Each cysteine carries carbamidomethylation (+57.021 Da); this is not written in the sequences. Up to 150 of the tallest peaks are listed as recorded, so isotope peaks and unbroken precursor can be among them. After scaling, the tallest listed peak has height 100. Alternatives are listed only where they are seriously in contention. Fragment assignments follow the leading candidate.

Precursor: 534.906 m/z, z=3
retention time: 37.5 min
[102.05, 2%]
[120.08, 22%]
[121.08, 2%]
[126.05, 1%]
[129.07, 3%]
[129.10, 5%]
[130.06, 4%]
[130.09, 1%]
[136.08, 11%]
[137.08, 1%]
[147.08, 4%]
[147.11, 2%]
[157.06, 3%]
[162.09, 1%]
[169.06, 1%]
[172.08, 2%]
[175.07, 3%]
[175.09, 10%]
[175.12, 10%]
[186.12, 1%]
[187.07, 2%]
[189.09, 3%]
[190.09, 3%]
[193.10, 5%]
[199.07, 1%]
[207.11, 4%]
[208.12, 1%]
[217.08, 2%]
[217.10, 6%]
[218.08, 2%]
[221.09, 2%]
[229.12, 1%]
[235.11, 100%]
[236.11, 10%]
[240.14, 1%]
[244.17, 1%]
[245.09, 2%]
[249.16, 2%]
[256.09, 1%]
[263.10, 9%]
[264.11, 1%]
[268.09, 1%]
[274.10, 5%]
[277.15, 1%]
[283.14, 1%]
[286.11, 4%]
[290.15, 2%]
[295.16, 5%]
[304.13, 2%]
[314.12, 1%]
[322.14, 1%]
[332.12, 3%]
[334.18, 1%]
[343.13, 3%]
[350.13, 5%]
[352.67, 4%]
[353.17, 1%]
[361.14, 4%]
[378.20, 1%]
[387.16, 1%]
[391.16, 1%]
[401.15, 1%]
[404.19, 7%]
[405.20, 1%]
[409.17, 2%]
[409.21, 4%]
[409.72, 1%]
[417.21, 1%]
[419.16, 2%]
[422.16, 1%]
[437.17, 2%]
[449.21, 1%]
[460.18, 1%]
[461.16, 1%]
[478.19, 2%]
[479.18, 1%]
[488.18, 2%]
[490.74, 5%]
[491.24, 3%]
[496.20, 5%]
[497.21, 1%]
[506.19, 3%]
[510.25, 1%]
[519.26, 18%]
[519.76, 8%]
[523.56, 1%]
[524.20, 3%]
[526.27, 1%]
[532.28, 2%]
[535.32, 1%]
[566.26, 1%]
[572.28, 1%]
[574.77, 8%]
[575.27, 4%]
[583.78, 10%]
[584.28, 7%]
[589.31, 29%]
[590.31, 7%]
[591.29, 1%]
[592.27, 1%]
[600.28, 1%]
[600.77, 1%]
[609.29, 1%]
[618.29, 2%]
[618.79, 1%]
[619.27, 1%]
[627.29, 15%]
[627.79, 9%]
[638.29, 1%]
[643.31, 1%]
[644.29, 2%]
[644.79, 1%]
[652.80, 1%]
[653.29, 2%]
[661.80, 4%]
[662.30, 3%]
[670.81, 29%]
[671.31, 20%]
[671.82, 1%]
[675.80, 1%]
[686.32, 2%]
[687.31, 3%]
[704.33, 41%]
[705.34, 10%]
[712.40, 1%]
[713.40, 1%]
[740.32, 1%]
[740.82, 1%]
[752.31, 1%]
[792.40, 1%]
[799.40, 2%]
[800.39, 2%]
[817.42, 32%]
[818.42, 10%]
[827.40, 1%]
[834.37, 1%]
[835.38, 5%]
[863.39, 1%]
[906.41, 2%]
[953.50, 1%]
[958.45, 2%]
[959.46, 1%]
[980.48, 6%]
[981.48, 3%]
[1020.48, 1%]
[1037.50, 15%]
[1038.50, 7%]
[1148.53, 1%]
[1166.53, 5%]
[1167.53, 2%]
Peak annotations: 175.12 is y1 +R; 290.15 is y2 +D; 404.19 is y3 +N; 532.28 is y4 +K; 589.31 is y5 +G; 295.16 is y5^2+; 704.33 is y6 +D; 352.67 is y6^2+; 817.42 is y7 +I; 409.21 is y7^2+; 980.48 is y8 +Y; 490.74 is y8^2+; 1037.50 is y9 +G; 519.26 is y9^2+; 583.78 is y10^2+ +E; 627.29 is y11^2+ +S; 670.81 is y12^2+ +S; 263.10 is b2 +DF; 350.13 is b3 +S; 437.17 is b4 +S; 387.16 is y3-NH3; 572.28 is y5-NH3; 686.32 is y6-H2O; 687.31 is y6-NH3; 799.40 is y7-H2O; 800.39 is y7-NH3; 1020.48 is y9-NH3; 510.25 is y9-H2O^2+; 1148.53 is y10-H2O; 574.77 is y10-H2O^2+; 618.29 is y11-H2O^2+; 661.80 is y12-H2O^2+; 245.09 is b2-H2O; 332.12 is b3-H2O; 419.16 is b4-H2O; 235.11 is a2; 322.14 is a3; 147.08 is internal SS-CO; 157.06 is internal SS-H2O; 169.06 is internal EG-H2O; 175.07 is internal SS; 186.12 is internal GK; 187.07 is internal EG; 189.09 is internal SE-CO; 193.10 is internal GY-CO; 199.07 is internal SE-H2O; 217.08 is internal SE; 221.09 is internal GY; 229.12 is internal ID; 249.16 is internal YI-CO; 256.09 is internal SEG-H2O; 274.10 is internal SEG; 277.15 is internal YI; 334.18 is internal GYI; 361.14 is internal SSEG; 449.21 is internal GYID; 102.05 is Imm-E; 120.08 is Imm-F; 136.08 is Imm-Y; 121.08 is Imm-F isotope; 137.08 is Imm-Y isotope; 236.11 is a2 isotope; 264.11 is b2 isotope; 353.17 is y6^2+ isotope; 405.20 is y3 isotope; 409.72 is y7^2+ isotope; 491.24 is y8^2+ isotope; 519.76 is y9^2+ isotope; 575.27 is y10-H2O^2+ isotope; 584.28 is y10^2+ isotope; 590.31 is y5 isotope; 618.79 is y11-H2O^2+ isotope; 627.79 is y11^2+ isotope; 662.30 is y12-H2O^2+ isotope; 671.31 is y12^2+ isotope; 671.82 is y12^2+ 2nd isotope; 705.34 is y6 isotope; 818.42 is y7 isotope; 981.48 is y8 isotope; 1038.50 is y9 isotope
Shortlist:
1) DFSSEGYIDGKNDR | confident, 99%
Mods: none
Formula: C67H99N19O27
Matched intensity: 82%
Backbone bonds with an ion: 12 of 13
Protein match: 3-oxoacyl-[acyl-carrier-protein] synthase I, chloroplastic (KIW84_072307, A0A9D4VL38)
Protein's organism: Pisum sativum
Neutral mass: 1601.696 Da
Stretches of unproven order: D1-F2

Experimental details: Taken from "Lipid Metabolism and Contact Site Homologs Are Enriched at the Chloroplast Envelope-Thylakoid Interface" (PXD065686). The sample was taken from Lathyrus oleraceus. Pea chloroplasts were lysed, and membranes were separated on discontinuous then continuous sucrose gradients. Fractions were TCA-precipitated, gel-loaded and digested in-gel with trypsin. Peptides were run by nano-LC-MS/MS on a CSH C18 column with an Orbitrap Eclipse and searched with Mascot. Sample conditions: material: chloroplast membrane fraction; extract: sucrose gradient membrane fraction, in-gel tryptic digest. The sample was digested using trypsin. Run on Orbitrap Eclipse.